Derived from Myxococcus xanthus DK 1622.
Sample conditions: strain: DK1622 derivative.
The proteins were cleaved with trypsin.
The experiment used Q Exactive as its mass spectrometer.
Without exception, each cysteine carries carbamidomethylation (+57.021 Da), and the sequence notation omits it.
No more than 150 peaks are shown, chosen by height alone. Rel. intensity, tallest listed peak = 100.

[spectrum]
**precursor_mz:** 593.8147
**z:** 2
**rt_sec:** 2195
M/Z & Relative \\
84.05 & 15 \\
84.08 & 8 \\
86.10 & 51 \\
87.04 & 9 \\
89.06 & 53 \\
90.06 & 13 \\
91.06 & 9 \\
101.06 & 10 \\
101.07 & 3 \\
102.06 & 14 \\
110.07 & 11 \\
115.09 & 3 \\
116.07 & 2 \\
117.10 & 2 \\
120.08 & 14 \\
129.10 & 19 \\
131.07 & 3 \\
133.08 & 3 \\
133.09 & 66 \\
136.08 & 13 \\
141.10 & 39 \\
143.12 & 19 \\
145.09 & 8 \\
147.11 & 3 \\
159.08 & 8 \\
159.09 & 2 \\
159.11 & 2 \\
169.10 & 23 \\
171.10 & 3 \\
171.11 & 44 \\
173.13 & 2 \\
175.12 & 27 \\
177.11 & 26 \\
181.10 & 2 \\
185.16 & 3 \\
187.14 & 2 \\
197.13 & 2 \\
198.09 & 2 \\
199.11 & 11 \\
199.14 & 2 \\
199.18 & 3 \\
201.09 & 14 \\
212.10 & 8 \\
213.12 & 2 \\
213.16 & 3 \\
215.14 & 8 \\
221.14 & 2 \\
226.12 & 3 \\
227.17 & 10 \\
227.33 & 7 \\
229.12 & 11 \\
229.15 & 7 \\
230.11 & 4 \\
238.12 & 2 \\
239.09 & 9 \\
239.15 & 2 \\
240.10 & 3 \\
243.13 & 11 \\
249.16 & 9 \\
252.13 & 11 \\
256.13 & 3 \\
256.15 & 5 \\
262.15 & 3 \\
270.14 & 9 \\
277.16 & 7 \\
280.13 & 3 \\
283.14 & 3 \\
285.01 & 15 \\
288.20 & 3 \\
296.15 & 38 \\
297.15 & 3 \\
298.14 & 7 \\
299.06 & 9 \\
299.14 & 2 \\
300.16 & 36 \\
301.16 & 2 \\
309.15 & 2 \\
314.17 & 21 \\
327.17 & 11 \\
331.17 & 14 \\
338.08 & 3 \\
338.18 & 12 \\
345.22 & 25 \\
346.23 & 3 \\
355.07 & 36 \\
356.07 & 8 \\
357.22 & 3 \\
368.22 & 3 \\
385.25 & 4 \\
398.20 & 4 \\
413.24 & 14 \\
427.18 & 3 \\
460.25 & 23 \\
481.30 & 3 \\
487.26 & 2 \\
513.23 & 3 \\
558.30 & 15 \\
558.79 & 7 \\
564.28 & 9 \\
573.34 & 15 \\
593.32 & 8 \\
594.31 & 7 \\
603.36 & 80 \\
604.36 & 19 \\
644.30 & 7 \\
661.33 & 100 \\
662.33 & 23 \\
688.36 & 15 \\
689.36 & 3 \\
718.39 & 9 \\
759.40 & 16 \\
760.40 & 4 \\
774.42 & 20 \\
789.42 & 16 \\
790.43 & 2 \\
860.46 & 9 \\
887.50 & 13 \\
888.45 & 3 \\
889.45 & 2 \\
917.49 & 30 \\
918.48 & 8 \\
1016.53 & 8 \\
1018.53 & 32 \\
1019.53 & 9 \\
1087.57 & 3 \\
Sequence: APTGAADPFALR
Certainty: secure
Next best: none close
Intensity explained: 29%
Bonds covered: 9 of 11
Protein's organism: Myxococcus xanthus
Neutral mass: 1185.615 Da
Order taken from the database: P8-A10
Assignments: 86.10 imm(L/I), 120.08 imm(F), 141.10 a2, 169.10 b2, 175.12 y1, 212.10 internal TGA-18, 230.11 internal TGA, 238.12 internal PTG-18, 252.13 b3-18, 256.13 internal PTG, 270.14 b3, 288.20 y2, 309.15 b4-18, 327.17 b4, 398.20 b5, 513.23 internal PTGAAD, 558.30 y11^2, 558.79 y11^2 M+1, 603.36 y5, 604.36 y5 M+1, 718.39 y6, 789.42 y7, 790.43 y7 M+1, 860.46 y8, 917.49 y9, 1018.53 y10, 1019.53 y10 M+1